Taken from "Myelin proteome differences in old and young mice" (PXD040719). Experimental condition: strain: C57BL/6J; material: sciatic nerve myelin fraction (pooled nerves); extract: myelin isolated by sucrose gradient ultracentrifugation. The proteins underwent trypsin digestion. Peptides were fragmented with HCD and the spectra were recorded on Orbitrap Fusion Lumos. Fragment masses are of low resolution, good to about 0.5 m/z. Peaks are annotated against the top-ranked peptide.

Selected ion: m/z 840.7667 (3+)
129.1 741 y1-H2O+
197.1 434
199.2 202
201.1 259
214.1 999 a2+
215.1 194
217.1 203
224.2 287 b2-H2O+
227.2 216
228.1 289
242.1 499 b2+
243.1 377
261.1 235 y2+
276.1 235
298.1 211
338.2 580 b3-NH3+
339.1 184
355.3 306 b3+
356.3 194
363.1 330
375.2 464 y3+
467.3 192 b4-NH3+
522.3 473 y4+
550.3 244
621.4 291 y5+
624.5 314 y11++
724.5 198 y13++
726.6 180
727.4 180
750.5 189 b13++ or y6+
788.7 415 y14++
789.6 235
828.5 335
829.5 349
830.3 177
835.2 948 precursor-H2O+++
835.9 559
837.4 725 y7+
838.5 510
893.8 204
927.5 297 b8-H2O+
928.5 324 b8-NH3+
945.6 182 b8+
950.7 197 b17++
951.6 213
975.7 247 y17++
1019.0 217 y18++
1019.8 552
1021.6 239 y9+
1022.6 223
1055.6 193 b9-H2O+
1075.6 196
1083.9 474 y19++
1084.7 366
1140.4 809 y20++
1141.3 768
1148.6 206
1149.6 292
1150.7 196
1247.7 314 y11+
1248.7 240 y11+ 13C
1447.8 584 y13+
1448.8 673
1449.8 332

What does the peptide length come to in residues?
A total of 22 residues.

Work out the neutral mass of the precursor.
Using (m/z − 1.00728) × 3, the mass is 2519.278 Da.

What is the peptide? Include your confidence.
* QLLESFQVKPCPEAISEVFNNK (prob. 99%)